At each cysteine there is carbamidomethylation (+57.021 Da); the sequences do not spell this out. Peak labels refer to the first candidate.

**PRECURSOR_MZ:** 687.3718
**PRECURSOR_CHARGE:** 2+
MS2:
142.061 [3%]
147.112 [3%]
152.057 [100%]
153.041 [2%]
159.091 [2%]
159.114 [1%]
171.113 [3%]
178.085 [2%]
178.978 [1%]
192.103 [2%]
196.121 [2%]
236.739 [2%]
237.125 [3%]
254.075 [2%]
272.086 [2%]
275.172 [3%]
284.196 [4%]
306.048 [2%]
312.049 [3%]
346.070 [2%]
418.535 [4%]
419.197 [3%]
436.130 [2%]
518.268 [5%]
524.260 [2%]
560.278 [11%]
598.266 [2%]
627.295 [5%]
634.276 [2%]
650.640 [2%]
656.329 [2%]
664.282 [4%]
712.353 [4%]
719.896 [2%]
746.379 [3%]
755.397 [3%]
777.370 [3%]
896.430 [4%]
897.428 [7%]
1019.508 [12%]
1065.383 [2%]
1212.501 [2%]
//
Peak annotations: 518.268 [y5]; 746.379 [y7]; 1019.508 [y10]; 171.113 [b2]; 284.196 [b3]
Possible sequences:
  VALASSVLDGNATR - 90%
Modifications: none
Elemental formula: C57H100N18O21
Calculated monoisotopic mass: 1372.7310 Da
Precursor error: -1.5 ppm
Intensity explained: 12%
Backbone bonds with an ion: 5 of 13
Source protein: Transcription termination factor 2 (CELE_F54E12.2, G5EEW5)
Protein positions: 1059-1072
Organism: Caenorhabditis elegans

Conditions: Source organism: Caenorhabditis elegans. Proteolysis was carried out with trypsin. Acquired on Q Exactive. Where isotope peaks gave a fragment's charge, it was converted to its singly charged m/z.